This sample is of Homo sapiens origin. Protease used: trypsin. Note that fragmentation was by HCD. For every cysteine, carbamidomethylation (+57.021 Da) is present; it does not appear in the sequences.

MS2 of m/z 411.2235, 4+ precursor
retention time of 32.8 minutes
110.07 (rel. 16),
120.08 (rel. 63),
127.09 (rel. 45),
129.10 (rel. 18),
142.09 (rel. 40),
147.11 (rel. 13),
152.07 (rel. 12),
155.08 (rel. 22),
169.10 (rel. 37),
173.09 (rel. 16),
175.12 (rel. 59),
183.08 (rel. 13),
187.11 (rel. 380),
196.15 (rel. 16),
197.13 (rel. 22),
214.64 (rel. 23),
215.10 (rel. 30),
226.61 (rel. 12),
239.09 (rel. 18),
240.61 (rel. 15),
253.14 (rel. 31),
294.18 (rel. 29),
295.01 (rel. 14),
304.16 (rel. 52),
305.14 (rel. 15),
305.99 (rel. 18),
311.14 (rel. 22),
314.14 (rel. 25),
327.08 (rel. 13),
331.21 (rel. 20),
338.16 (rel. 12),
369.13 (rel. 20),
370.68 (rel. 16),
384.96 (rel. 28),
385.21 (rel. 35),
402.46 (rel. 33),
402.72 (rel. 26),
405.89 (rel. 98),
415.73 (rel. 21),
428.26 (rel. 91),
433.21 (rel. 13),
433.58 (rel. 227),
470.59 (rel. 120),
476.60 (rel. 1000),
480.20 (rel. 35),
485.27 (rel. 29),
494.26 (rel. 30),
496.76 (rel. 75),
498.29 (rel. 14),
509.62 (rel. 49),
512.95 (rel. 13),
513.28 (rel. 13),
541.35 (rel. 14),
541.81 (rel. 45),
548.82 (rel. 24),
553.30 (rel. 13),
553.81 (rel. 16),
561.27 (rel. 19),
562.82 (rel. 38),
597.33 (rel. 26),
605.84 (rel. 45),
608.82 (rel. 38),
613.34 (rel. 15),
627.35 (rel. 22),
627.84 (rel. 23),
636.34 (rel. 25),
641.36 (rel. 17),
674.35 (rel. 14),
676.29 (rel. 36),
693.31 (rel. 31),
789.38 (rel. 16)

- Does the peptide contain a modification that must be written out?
  No, none to report.

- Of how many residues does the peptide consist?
  13 residues long.

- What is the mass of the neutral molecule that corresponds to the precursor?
  With 1.00728 as the proton mass, (m/z − 1.00728) × 4 = 1640.865 Da.

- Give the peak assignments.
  {"476.60": "y(11)³⁺", "187.11": "a(2)", "433.58": "y(10)³⁺", "175.12": "y(1)", "304.16": "y(2)", "509.62": "y(12)³⁺", "605.84": "y(9)-NH3²⁺", "541.81": "y(8)-NH3²⁺", "215.10": "b(2)", "485.27": "y(7)-NH3²⁺", "415.73": "y(6)²⁺", "561.27": "y(4)", "641.36": "y(10)-NH3²⁺", "674.35": "y(5)", "433.21": "y(3)"}

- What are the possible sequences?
  DVEAQLRRLQEER
Confidence in the match: confident
Could also be: nothing close

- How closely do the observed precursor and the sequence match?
  The m/z should be 411.2221 in theory, so the error is +3.3 ppm.